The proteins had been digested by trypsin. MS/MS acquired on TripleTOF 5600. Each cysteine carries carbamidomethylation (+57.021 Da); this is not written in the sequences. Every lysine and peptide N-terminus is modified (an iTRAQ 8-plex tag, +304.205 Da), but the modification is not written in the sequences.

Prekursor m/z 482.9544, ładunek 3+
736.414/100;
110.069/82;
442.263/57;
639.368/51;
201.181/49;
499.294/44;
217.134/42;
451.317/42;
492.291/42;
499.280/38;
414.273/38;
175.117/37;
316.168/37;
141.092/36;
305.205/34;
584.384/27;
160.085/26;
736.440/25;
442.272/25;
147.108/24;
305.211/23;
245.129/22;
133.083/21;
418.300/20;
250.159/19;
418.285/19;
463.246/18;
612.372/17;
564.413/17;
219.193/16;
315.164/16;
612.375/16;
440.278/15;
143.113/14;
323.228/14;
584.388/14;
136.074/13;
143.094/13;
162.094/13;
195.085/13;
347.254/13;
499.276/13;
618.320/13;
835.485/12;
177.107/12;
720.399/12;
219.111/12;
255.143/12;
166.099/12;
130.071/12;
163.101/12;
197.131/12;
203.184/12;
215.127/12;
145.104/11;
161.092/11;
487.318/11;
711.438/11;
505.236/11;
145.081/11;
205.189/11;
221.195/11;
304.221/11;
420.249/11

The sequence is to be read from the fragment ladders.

Precursor at m/z 482.9544 and 3+, hence neutral mass 1445.841 Da.

With water plus a proton (19.018) as the starting point, the y ladder from the C-terminus reads:
y1 175.117: +156.099 = R
y ion 492.291: +317.174 = an unassigned stretch
y ion 639.368: +147.077 = F
y ion 736.414: +97.046 = P
y ion 835.485: +99.071 = V
From the last y ion up to MH+: 611.36 = an unassigned stretch

Reading the b ions from the N-terminus, with a proton (1.007) as the start:
b1 442.272: +441.265 = H with the terminal +304.21
b2 499.294: +57.022 = G
b3 612.375: +113.081 = L/I
b4 711.438: +99.063 = V

Putting the steps together: HGLVPF{317.174}R. This is not a full sequence. Each L may be isoleucine.

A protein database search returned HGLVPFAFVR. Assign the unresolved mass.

AFV weighs 317.174, for the gap of 317.174.
Its calculated mass is 1445.845 Da, and the precursor gives 1445.841.

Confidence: secure
Identified fragments: 175.117 y1; 492.291 y4; 639.368 y5; 736.414 y6; 835.485 y7; 442.272 b1; 499.294 b2; 612.375 b3; 711.438 b4; 414.273 a1; 584.384 a3; 316.168 PFA internal; 110.069 Imm-H; 305.211 intact tag